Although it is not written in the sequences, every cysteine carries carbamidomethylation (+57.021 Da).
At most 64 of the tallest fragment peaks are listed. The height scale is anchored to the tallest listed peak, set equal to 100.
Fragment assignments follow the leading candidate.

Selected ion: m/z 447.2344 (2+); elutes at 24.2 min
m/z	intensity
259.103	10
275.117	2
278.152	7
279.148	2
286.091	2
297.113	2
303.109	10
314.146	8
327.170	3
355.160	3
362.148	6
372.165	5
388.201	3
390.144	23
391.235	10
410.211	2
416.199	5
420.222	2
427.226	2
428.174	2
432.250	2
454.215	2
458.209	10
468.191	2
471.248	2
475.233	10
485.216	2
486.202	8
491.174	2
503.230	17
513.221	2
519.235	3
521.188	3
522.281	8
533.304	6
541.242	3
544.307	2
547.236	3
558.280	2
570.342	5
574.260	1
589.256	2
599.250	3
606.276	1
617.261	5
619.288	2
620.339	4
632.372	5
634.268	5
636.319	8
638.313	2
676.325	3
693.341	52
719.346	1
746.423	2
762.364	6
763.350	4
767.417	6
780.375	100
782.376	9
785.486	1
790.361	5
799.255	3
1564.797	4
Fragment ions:
ion	m/z
y2 +MK	278.152
y3 +I	391.235
y4 +M	522.281
y5 +N	636.319
y6 +G	693.341
y7 +S	780.375
b5	503.230
y5-NH3	619.288
y6-NH3	676.325
y7-H2O	762.364
y7-NH3	763.350
b4-NH3	355.160
b5-H2O	485.216
b5-NH3	486.202
a5	475.233
int. SGN	259.103
int. GNM	303.109
int. SGNM	390.144
Assignment: LSGNMIMK
Conf.: 99%
Competing matches: n/a
Modified residues: none
Formula: C37H68N10O11S2
Theoretical neutral mass: 892.4510 Da
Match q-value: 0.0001
Residues the ladder does not order: M7-K8

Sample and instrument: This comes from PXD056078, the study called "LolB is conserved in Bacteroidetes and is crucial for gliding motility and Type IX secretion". The sample material stems from Flavobacterium johnsoniae. Digestion of the proteins employed trypsin. Spectra from timsTOF Pro.